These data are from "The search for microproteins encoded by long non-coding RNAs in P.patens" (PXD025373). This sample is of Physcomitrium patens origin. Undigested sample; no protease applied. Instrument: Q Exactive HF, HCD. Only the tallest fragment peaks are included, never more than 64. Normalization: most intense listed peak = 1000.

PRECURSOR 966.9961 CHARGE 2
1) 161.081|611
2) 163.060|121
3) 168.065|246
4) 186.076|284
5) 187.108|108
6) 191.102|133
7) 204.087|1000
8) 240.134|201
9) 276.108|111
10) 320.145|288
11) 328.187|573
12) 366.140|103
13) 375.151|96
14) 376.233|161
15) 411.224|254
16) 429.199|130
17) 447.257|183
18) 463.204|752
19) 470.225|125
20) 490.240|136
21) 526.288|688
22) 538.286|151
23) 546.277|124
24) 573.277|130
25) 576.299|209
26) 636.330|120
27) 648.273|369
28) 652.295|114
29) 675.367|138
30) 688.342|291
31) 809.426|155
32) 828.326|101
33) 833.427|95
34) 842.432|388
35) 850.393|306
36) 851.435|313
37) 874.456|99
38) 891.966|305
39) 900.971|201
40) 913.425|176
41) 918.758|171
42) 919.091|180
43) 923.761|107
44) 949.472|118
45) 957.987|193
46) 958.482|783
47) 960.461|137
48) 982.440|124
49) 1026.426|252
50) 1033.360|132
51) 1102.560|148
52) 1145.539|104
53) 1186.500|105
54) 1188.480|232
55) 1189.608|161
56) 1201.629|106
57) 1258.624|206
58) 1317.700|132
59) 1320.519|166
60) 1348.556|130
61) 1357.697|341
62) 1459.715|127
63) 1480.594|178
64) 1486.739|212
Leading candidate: SVETAQKTDNALVEKSVN [confident, 99%]
Monoisotopic mass: 1931.9800 Da; Mass error: -1.2 ppm; Matched intensity: 31%; Cleavages seen: 11 of 17; Protein's organism: Physcomitrium patens; Measured neutral mass: 1931.978 Da; Order not shown by the fragments: S1-V2, T4-Q6, T8-D9, N10-A11, K15-S16
Ions assigned: [(187.108, "b2"), (447.257, "y4"), (470.225, "b5-H2O"), (573.277, "b11++"), (576.299, "y5"), (675.367, "y6"), (809.426, "y15++"), (842.432, "b16-H2O++"), (851.435, "b16++"), (891.966, "b17-H2O++"), (900.971, "b17++"), (957.987, "prec-H2O++"), (958.482, "prec-NH3++"), (960.461, "b9"), (1145.539, "b11"), (1189.608, "y11"), (1258.624, "b12"), (1317.700, "y12"), (1357.697, "b13"), (1486.739, "b14")]
Apparently also in the isolation window: SSEAVEEVNNKTEGIGNR (2+, m/z 966.96): b4 375.151, y10 1102.560, y11 1201.629, y13 1459.715